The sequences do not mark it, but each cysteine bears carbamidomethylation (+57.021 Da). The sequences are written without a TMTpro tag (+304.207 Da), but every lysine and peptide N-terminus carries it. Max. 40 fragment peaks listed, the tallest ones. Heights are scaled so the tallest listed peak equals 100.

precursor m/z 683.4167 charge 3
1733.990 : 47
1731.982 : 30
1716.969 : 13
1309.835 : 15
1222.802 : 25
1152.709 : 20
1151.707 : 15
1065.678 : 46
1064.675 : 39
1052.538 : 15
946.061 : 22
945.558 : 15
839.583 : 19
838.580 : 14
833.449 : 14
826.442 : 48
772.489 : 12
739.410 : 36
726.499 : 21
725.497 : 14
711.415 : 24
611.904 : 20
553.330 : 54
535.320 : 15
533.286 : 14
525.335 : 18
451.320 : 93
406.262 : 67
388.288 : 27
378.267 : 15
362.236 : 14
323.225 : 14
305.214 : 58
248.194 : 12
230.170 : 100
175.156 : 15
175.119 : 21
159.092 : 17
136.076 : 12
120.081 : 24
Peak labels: y1+ at 451.320; b1+ at 406.262; intact tag at 305.214; b2+ at 553.330; b4+ at 826.442; b3+ at 739.410; y5+ at 1222.802; a3+ at 711.415; immonium F at 120.081; y5++ at 611.904; a2+ at 525.335; immonium W at 159.092; b6+ at 1052.538; b2-H2O+ at 535.320; y6+ at 1309.835; a1+ at 378.267; internal PELK at 772.489
Match: TFWSPELKK (prob. 0.99)
Mods: only the fixed ones
Molecular formula: C79[13C]21H157N15[15N]6O23
Calculated mass: 2047.2288 Da
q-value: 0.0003
Neutral mass: 2047.228 Da
Stretches of unproven order: P5-E6, L7-K8

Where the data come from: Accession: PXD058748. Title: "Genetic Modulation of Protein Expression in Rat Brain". Species: Rattus norvegicus. Sample conditions: material: whole brain. Digestion was done with trypsin. These are HCD spectra acquired on Orbitrap Fusion.